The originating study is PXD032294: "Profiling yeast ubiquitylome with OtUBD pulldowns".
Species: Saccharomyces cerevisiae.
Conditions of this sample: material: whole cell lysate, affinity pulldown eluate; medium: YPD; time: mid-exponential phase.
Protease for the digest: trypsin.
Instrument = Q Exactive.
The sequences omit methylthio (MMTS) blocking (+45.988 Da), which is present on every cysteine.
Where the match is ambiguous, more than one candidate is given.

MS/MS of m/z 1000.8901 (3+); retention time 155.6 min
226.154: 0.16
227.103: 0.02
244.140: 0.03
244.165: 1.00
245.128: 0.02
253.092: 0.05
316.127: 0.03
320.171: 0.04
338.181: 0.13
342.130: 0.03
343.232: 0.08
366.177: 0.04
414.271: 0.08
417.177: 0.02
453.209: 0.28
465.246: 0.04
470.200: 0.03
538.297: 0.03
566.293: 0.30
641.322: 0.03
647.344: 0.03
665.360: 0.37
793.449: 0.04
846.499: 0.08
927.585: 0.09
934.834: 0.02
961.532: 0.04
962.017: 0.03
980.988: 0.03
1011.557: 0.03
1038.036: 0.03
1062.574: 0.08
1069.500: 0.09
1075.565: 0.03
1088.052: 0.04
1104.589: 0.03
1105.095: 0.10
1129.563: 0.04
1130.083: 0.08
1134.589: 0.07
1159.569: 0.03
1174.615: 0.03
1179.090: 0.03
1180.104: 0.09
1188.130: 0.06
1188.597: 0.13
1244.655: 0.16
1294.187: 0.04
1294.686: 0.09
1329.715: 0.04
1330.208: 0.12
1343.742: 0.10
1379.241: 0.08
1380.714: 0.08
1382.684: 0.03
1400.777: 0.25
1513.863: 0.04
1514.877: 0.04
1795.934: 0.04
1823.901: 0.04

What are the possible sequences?
SLHDIVKPEDFVLNSEHLTTVLVAVPK
Confidence: probable

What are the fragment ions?
y2	244.165
y3	343.232
y4	414.271
y9	927.585
y20++	1104.589
y25++	1400.777
b3	338.181
b4	453.209
b5	566.293
b6	665.360
b7	793.449
b10	1134.589
b11++	641.322
b12	1380.714
b16	1823.901
b17++	980.988
b19++	1088.052
b21++	1188.130
b22++	1244.655
b23++	1294.187
b24++	1329.715
b25++	1379.241
y2-H2O	226.154
b3-H2O	320.171
b6-H2O	647.344
b20-H2O++	1129.563
b21-H2O++	1179.090
a5	538.297
int(PE)	227.103
int(HD)	253.092
int(PED)	342.130
int(LHD)	366.177
int(HDIV)	465.246
b23++ 13C	1294.686

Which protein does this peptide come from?
V-type proton ATPase subunit C (VMA5, P31412), residues 174 to 200.

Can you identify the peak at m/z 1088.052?
The ion observed at m/z 1088.052 is b19++. It represents the first 19 residues (SLHDIVKPEDFVLNSEHLT), charge 2+.

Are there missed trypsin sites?
The peptide contains none.

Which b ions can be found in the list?
b3, b4, b5, b6, b7, b10, b11, b12, b16, b17, b19, b21, b22, b23, b24 and b25.